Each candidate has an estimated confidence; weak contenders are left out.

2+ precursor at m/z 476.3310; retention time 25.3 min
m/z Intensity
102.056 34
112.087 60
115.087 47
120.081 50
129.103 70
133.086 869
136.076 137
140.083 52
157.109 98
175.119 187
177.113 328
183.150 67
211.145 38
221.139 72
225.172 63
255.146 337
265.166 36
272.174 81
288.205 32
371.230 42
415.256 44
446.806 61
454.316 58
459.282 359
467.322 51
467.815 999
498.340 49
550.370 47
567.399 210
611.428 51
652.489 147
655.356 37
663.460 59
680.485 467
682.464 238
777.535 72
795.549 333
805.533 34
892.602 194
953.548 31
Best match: RIALLLPR
Assignment confidence: 0.99
Alternatives: none found
Molecular formula: C44H82N14O9 | Calculated monoisotopic mass: 950.6389 Da | Explained intensity: 58% | Backbone bonds with an ion: 7 of 7 | Protein's organism: Nitratidesulfovibrio vulgaris | Neutral mass: 950.647 Da
What each peak is: y1 +R at 175.119, y2 +P at 272.174, y4 +LL at 498.340, y5 +L at 611.428, y6 +A at 682.464, y7 +I at 795.549, b4 at 454.316, b5 +L at 567.399, b6 +L at 680.485, b7 +P at 777.535, y1-H2O at 157.109, y2-NH3 at 255.146, b5-NH3 at 550.370, b6-NH3 at 663.460, a6 at 652.489, precursor-H2O 2+ at 467.322, precursor-NH3 2+ at 467.815, internal LP-CO at 183.150, internal LP at 211.145, immonium R-NH3 at 112.087

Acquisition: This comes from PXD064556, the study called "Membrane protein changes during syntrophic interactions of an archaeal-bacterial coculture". Organisms in this study: Nitratidesulfovibrio vulgaris str. Hildenborough and Methanococcus maripaludis S2. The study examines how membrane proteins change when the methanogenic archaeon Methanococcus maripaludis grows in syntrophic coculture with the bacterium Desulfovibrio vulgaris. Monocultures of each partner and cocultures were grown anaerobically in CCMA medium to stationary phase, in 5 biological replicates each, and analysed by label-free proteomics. Experimental condition: material: whole cells; medium: CCMA medium, anaerobic, 37 °C; time: stationary phase. Proteolysis was carried out with trypsin. Fragmentation was carried out by HCD, with Orbitrap Exploris 480 as the instrument.